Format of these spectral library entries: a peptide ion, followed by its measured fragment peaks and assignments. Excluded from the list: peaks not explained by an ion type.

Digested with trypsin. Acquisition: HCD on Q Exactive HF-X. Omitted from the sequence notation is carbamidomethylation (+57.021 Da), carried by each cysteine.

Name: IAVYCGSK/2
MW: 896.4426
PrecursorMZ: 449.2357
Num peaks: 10
129.1041 8 y1-H2O
136.0776 100 imm. Y
147.1149 4 y1
157.1357 14 a2
185.1310 14 b2
291.1704 4 y3
451.2030 9 y4
614.2682 13 y5
713.3384 19 y6
784.3757 18 y7
Est. probability: 0.99

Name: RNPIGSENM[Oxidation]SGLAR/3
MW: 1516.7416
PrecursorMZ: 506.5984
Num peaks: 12
102.0567 10 imm. E
104.0547 100 imm. M
175.1188 14 y1
232.1439 36 b4-H2O++
271.1553 18 b2
416.2670 22 y4
481.2990 11 b4
503.3012 30 y5
538.3176 11 b5
625.3534 10 b6
754.3953 15 b7
868.4332 10 b8
Est. probability: 0.90

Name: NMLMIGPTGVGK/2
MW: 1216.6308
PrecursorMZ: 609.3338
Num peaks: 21
104.0547 8 imm. M
129.1040 28 y1-H2O
130.0881 31 y1-NH3
147.1147 43 y1
204.1368 17 y2
217.1400 14 internal ML-CO
218.0987 66 a2
229.0673 5 b2-NH3
245.1350 14 internal ML
246.0938 76 b2
331.1829 9 a3
342.1522 10 b3-NH3
359.1792 100 b3
360.2288 12 y4
412.2250 10 internal PTGVG
490.2184 13 b4
558.3342 22 y6
615.3541 99 y7
728.4440 61 y8
859.4813 65 y9
972.5657 40 y10
Est. probability: 0.99

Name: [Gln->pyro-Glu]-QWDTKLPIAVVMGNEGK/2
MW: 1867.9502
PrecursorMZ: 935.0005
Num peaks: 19
104.0546 10 imm. M
129.1041 72 y1-H2O
147.1151 9 y1
204.1373 10 y2
413.1510 8 b3
504.2484 13 y5
514.2003 23 b4
624.2867 9 b5-H2O
635.2871 16 y6
642.2963 11 b5
728.9259 12 y14++
734.3613 18 y7
737.3708 26 b6-H2O
755.3816 49 b6
833.4332 9 y8
904.4704 12 y9
1017.5629 13 y10
1114.6072 100 y11
1227.6892 19 y12
Est. probability: 0.90

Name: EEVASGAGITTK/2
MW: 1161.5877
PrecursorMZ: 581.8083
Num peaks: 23
102.0568 10 a1
129.1040 20 y1-H2O
130.0882 9 y1-NH3
143.1201 10 internal VA-CO
147.1147 20 y1
159.0783 8 internal AS
171.1149 11 internal VA
231.1006 44 a2
241.0851 34 b2-H2O
248.1638 8 y2
259.0963 82 b2
340.1548 67 b3-H2O
349.2125 37 y3
358.1676 16 b3
394.2270 8 y9-H2O++
411.1939 17 b4-H2O
519.3214 22 y5
590.3614 14 y6
647.3812 62 y7
734.4144 100 y8
787.4453 7 y9-H2O
805.4518 95 y9
904.5224 38 y10
Est. probability: 0.99